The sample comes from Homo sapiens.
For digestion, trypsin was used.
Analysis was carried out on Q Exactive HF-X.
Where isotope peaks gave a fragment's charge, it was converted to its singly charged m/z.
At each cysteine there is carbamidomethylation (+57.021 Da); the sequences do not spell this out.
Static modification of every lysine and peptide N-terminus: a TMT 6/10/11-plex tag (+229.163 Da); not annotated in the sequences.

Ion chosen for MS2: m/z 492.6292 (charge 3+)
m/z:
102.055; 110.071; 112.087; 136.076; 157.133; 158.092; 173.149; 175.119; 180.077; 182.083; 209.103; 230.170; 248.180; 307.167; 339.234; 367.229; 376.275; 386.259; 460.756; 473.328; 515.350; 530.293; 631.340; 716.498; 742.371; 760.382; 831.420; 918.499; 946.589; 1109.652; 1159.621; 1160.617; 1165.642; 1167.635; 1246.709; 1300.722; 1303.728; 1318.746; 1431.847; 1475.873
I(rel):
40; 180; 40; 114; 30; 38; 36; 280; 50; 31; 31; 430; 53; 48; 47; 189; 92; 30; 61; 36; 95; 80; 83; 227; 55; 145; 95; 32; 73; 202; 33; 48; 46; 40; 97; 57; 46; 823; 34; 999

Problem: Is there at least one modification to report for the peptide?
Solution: No, there is none to report.

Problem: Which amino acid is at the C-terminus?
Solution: Arginine (R).

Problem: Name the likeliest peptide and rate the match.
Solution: HYTEAIKR, high

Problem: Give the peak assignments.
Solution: 102.06 E immonium, 110.07 H immonium, 112.09 R-17 immonium, 136.08 Y immonium, 158.09 y1-17, 175.12 y1, 230.17 whole tag, 307.17 b3-18^2, 339.23 a1, 367.23 b1, 515.35 y2-17, 530.29 b2, 631.34 b3, 716.50 y4, 742.37 b4-18, 760.38 b4, 831.42 b5, 946.59 y6, 1109.65 y7, 1475.87 p

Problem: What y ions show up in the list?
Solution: y1, y4, y6 and y7.

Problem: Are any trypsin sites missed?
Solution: Yes, 1: after K7.

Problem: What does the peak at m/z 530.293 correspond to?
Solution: The signal at m/z 530.293 corresponds to b2, namely the first 2 residues (HY), charge 1+.